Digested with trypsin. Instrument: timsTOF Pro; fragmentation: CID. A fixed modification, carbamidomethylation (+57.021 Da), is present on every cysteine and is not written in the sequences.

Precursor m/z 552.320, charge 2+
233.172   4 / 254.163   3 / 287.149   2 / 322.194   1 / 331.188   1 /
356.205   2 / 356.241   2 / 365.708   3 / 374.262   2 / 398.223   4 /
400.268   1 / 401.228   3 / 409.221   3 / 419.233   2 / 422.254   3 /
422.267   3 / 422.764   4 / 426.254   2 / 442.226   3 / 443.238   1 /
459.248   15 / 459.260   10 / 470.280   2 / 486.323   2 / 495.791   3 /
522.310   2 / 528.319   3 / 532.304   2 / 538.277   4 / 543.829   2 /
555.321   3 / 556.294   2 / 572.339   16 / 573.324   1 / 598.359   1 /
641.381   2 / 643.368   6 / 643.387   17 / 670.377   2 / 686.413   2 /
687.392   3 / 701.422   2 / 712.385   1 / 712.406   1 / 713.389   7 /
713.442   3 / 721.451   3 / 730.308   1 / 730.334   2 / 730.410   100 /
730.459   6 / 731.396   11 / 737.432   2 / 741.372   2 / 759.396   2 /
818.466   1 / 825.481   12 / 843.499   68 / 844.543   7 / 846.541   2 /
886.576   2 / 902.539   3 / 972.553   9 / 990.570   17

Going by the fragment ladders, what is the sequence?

Precursor m/z 552.320 at 2+ works out to 1102.625 Da neutral mass.

Reading from the C-terminal end, the y series starts at water plus a proton (19.018):
y2 322.194: +303.176 = a gap that fits F + R (order open)
y3 459.248: +137.054 = H
y4 572.339: +113.091 = L/I
y5 643.368: +71.029 = A
y6 730.410: +87.042 = S
y7 843.499: +113.089 = L/I
y8 990.570: +147.071 = F
From the last y ion to the whole peptide (MH+): 113.06 = L/I

The steps fix LFLSALH[303.176 Da], where a mass stands for residues that they leave open. Each L may be isoleucine.

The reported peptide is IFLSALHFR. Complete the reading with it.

The gap of 303.176 is FR, calculated 303.170.
Calculated mass 1102.629 Da; observed 1102.625 Da.

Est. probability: 99%
Explained peaks:
mz,ion
322.194,y2
459.248,y3
572.339,y4
643.368,y5
730.410,y6
365.708,y6²⁺
843.499,y7
422.254,y7²⁺
990.570,y8
495.791,y8²⁺
532.304,b5
442.226,y3-NH3
555.321,y4-NH3
712.385,y6-H2O
713.389,y6-NH3
825.481,y7-H2O
972.553,y8-H2O
356.241,b3-H2O
233.172,a2
398.223,internal LHF
419.233,internal FLSA